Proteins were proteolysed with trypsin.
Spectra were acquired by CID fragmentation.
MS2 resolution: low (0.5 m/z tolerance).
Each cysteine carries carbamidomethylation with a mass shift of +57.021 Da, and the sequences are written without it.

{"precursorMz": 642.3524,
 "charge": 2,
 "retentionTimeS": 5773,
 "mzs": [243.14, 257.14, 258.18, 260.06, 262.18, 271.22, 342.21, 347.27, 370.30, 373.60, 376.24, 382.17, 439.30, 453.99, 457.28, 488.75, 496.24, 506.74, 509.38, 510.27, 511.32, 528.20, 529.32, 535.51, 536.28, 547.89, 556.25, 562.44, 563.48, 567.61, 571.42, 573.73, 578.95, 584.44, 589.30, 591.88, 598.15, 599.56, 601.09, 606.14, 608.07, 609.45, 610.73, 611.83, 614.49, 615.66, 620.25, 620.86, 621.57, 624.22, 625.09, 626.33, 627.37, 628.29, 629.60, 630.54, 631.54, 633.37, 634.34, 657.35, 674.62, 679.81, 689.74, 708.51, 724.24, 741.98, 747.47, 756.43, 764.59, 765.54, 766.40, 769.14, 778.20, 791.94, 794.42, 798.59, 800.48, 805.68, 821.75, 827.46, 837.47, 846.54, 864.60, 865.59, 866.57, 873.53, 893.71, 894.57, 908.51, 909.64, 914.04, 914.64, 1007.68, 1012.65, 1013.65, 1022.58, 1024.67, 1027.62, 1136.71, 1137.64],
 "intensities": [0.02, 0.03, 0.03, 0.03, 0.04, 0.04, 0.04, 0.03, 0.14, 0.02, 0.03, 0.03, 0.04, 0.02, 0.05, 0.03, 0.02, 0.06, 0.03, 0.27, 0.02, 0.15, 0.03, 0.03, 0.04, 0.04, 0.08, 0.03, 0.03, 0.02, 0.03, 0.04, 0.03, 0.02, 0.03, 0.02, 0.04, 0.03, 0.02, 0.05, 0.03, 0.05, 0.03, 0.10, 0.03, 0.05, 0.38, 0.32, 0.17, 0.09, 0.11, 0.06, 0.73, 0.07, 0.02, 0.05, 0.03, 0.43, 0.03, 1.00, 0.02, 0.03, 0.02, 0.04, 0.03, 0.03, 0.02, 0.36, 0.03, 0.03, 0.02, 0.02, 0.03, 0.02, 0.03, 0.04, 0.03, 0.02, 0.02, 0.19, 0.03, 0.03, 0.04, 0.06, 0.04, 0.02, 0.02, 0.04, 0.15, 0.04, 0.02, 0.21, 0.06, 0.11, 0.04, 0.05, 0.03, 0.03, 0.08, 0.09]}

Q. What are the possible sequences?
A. [Carbamyl]-VNLSAVPANIDK, very likely

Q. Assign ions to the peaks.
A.
657.35 → y6+
627.37 → b6+
633.37 → prec-H2O++
756.43 → y7+
510.27 → b5-H2O+
914.64 → y9+
827.46 → y8+
528.20 → b5+
370.30 → b3+
1137.64 → b11+
628.29 → b6+ iso1
1022.58 → b10+
457.28 → b4+
439.30 → b4-H2O+
342.21 → a3+
262.18 → y2+
257.14 → b2+
529.32 → b5+ iso1
1027.62 → y10+

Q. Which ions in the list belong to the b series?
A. b2, b3, b4, b5, b6, b10 and b11.

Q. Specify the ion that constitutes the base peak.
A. m/z 657.35 is due to y6+, that is, the last 6 residues (PANIDK), charge 1+.

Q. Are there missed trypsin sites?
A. No missed cleavages.

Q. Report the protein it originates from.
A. General stress protein 16U (yceD, P80875), residues 94 to 105.